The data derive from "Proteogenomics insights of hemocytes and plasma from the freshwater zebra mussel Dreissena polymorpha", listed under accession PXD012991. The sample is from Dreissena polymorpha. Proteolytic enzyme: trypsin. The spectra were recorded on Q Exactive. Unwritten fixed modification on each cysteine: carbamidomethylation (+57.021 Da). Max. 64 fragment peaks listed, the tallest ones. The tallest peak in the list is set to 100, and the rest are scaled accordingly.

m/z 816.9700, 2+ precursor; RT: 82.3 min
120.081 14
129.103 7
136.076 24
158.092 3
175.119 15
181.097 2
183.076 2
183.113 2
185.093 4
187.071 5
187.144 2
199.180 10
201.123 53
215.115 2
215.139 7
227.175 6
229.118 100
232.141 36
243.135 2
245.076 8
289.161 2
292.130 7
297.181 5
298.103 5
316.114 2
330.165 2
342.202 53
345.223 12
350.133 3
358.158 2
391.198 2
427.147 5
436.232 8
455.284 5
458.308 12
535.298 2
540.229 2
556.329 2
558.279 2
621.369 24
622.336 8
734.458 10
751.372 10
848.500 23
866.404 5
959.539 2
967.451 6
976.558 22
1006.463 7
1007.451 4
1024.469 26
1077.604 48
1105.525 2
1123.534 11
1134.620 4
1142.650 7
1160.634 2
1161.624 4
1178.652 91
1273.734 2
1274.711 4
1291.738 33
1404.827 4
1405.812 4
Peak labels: 136.08: immonium Y; 158.09: y1-NH3; 175.12: y1; 187.14: int. LT-CO; 199.18: int. LL-CO; 201.12: a2; 215.12: y2-NH3; 215.14: int. LT; 227.18: int. LL; 229.12: b2; 232.14: y2; 342.20: b3; 345.22: y3; 391.20: int. NIY; 455.28: b4; 458.31: y4; 556.33: b5; 621.37: y5; 734.46: y6; 848.50: y7; 959.54: y8-NH3; 976.56: y8; 1077.60: y9; 1160.63: y10-H2O; 1161.62: y10-NH3; 1178.65: y10; 1273.73: y11-H2O; 1274.71: y11-NH3; 1291.74: y11; 1404.83: y12
Possible peptides:
1. DLLLTTQNIYLIGR: 99%
Elemental formula: C74H125N19O22
Theoretical neutral mass: 1631.9247 Da
Matched intensity: 76%
Bond coverage: 12 of 13
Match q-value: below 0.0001
Source protein: Uncharacterized protein (DPMN_114026, A0A9D4KJ51)
Protein's organism: Dreissena polymorpha
Neutral mass: 1631.925 Da
Residues whose order the peaks leave open: D1-L2
Likely co-fragmented peptide: EADELFAAGEYQVGTDESVFNR/3 at m/z 816.37, with 289.16: y2; 316.11: b3; 436.23: y3; 535.30: y4; 751.37: y6; 866.40: y7; 967.45: y8; 1024.47: y9; 1123.53: y10